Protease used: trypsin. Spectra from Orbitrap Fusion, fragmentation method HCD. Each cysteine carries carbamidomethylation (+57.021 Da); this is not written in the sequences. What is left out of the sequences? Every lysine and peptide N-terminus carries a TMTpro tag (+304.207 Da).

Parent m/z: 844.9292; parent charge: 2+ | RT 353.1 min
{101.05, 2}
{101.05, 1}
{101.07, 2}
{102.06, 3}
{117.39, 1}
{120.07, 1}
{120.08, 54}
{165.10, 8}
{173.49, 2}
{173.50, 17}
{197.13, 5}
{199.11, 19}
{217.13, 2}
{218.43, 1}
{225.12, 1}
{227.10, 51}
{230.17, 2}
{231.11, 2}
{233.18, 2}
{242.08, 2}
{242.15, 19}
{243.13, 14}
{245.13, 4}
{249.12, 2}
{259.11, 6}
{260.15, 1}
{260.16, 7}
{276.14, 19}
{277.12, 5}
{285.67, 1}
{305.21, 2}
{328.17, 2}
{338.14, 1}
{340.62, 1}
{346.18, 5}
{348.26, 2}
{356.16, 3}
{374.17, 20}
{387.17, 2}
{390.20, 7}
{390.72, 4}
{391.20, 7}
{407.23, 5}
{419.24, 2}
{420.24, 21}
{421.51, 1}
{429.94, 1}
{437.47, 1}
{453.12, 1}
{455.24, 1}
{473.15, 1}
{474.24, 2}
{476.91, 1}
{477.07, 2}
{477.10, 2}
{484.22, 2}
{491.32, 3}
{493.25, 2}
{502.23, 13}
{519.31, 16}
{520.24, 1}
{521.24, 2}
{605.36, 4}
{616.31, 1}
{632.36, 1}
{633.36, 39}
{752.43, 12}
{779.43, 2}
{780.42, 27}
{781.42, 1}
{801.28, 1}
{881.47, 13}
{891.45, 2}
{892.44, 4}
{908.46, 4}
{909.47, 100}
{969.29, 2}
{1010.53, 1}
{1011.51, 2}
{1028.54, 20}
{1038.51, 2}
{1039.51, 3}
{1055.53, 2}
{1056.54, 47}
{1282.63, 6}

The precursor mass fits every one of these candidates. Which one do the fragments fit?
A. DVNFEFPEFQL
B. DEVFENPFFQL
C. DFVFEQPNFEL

The answer is DVNFEFPEFQL, option A. In terms of matched b and y ions, the counts are 9 for A, 5 for B and 1 for C.

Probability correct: 99%
Peak annotations: 101.07 -> imm. Q; 102.06 -> imm. E; 120.08 -> imm. F; 199.11 -> int(PE-CO); 217.13 -> int(FP-CO); 227.10 -> int(PE); 242.15 -> y2-H2O; 243.13 -> y2-NH3; 245.13 -> int(FP); 249.12 -> int(FE-CO); 259.11 -> int(FE-H2O); 260.16 -> y2; 276.14 -> int(FQ); 277.12 -> int(FE); 305.21 -> whole tag; 356.16 -> int(EFP-H2O); 374.17 -> int(EFP); 390.20 -> y3-NH3; 407.23 -> y3; 420.24 -> b1; 491.32 -> a2; 502.23 -> int(PEFQ); 519.31 -> b2; 521.24 -> int(FEFP); 605.36 -> a3; 616.31 -> y5-NH3; 633.36 -> b3; 752.43 -> a4; 780.42 -> b4; 881.47 -> a5; 891.45 -> b5-H2O; 892.44 -> b5-NH3; 909.47 -> b5; 1028.54 -> a6; 1039.51 -> b6-NH3; 1056.54 -> b6; 1282.63 -> b8